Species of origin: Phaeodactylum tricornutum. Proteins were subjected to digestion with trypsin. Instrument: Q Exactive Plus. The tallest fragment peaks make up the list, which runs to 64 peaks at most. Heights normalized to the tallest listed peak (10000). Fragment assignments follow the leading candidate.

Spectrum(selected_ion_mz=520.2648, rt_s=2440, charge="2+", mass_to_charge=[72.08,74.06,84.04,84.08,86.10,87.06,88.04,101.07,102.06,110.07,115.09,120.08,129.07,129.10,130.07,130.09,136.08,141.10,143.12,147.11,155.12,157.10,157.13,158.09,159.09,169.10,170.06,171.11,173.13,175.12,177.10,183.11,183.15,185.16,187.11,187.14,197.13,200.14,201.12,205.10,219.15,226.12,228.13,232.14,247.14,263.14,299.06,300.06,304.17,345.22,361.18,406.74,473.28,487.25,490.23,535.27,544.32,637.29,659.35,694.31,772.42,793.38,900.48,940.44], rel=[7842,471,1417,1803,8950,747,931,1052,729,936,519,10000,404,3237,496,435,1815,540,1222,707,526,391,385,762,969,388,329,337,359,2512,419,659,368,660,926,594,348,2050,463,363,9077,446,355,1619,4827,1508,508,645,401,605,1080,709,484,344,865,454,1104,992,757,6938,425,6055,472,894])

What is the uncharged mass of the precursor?
(m/z − 1.00728) × 2 = 1038.515 Da.

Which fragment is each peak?
* 120.08 = immonium F
* 219.15 = a_2
* 72.08 = immonium V
* 694.31 = y_6
* 793.38 = y_7
* 247.14 = b_2
* 129.10 = internal VG-CO
* 175.12 = y_1
* 232.14 = y_2
* 84.04 = immonium E-H2O
* 361.18 = y_3
* 637.29 = y_5
* 940.44 = y_8
* 490.23 = y_4
* 158.09 = y_1-NH3
* 102.06 = immonium E
* 177.10 = internal GF-CO
* 304.17 = internal FVG
* 157.10 = internal VG
* 205.10 = internal GF

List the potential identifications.
VFVGFEEGR
Confidence in the match: very high
Looks chimeric with: NIDKWQLDAQGIR (3+, m/z 519.61): b_2 228.13, y_3 345.22, y_4 473.28, y_5 544.32, y_6 659.35